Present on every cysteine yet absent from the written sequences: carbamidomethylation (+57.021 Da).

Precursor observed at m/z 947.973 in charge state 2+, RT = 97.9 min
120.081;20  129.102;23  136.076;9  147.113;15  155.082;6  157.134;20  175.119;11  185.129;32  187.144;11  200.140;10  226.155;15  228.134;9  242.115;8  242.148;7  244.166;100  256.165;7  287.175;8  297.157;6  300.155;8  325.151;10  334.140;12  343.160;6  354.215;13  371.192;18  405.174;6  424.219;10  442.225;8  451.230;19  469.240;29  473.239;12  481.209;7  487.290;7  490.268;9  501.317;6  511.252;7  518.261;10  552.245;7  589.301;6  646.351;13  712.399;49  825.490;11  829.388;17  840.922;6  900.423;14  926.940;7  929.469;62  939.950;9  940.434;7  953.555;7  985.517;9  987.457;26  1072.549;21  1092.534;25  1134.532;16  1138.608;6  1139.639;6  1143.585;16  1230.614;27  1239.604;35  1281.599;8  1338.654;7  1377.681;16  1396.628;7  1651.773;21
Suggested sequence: ALADFFSASCLPGAKDPK
Match probability: 99%
Could also be: none close
Mods: only the fixed ones
Chemical formula: C85H131N21O26S
Calculated mass: 1893.9295 Da
Intensity explained: 54%
Backbone bonds with an ion: 13 of 17
From protein: Transferrin-like domain-containing protein (GEV33_008718, A0A8J6LC27)
Order not fixed by the main ion series: A1-L2, P12-A14, K15-D16
Annotation: 120.081 (immonium F), 129.102 (y1-H2O+), 147.113 (y1+), 155.082 (int. PG), 157.134 (a2+), 185.129 (b2+), 200.140 (int. AK), 226.155 (y2-H2O+), 244.166 (y2+), 256.165 (b3+), 300.155 (int. LAD), 334.140 (int. ADF), 354.215 (int. PGAK), 371.192 (b4+), 469.240 (int. PGAKD), 481.209 (int. ADFF), 487.290 (y4+), 490.268 (a5+), 518.261 (b5+), 712.399 (y7+), 825.490 (y8+), 985.517 (y9+), 1072.549 (y10+), 1143.585 (y11+), 1230.614 (y12+), 1377.681 (y13+), 1651.773 (b16+)

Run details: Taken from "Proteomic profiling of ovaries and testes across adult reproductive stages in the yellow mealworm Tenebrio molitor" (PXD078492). organism=Tenebrio molitor. Recorded for this sample: material: ovary; time: 1 days post-eclosion. Digest: trypsin. Which instrument and fragmentation? Q Exactive HF and HCD.